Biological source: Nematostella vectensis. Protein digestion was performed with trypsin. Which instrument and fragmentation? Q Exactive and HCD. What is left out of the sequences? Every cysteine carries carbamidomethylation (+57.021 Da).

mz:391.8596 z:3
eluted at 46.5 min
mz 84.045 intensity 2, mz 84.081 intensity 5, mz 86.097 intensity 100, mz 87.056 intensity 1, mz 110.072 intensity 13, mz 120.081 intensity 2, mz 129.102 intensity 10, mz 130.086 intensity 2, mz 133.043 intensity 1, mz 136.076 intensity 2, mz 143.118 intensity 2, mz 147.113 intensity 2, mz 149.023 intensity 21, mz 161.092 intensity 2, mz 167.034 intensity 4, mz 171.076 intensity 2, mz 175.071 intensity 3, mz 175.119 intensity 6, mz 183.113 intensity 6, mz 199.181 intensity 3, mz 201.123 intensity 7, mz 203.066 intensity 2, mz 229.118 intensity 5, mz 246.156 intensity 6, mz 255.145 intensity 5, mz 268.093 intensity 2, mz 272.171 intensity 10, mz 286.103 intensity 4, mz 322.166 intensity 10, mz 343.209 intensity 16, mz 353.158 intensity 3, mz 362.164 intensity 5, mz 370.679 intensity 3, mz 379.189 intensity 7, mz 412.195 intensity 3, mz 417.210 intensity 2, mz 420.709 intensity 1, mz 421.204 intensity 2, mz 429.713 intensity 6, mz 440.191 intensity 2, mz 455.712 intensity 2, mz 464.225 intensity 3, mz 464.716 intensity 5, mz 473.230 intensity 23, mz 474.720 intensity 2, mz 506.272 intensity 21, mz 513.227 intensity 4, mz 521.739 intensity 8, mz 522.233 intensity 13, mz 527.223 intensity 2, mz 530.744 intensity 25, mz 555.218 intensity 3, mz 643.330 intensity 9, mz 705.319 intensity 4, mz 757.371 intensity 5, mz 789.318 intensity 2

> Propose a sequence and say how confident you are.
1) IDSTNHYAPR, 0.99

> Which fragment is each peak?
* 86.097 = L/I immonium
* 87.056 = N immonium
* 110.072 = H immonium
* 136.076 = Y immonium
* 175.071 = internal DS-28
* 175.119 = y1
* 201.123 = a2
* 203.066 = internal DS
* 229.118 = b2
* 255.145 = y2-17
* 272.171 = y2
* 322.166 = y5(2+)
* 343.209 = y3
* 353.158 = internal TNH
* 370.679 = y6-17(2+)
* 379.189 = y6(2+)
* 420.709 = y7-18(2+)
* 421.204 = y7-17(2+)
* 429.713 = y7(2+)
* 440.191 = internal STNH
* 464.225 = y8-18(2+)
* 464.716 = y8-17(2+)
* 473.230 = y8(2+)
* 506.272 = y4
* 513.227 = b5-18
* 521.739 = y9-18(2+)
* 522.233 = y9-17(2+)
* 530.744 = y9(2+)
* 643.330 = y5
* 757.371 = y6

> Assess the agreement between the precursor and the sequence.
We calculate m/z 391.8598, so the error is -0.4 ppm.

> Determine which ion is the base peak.
m/z 86.097: L/I immonium, the immonium ion of leucine or isoleucine.

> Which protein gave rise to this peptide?
Tudor domain-containing protein (NEMVEDRAFT_v1g248415, A7T0X8), residues 375 to 384.

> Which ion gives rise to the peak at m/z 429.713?
m/z 429.713 corresponds to y7(2+), i.e. the last 7 residues (TNHYAPR), charge 2+.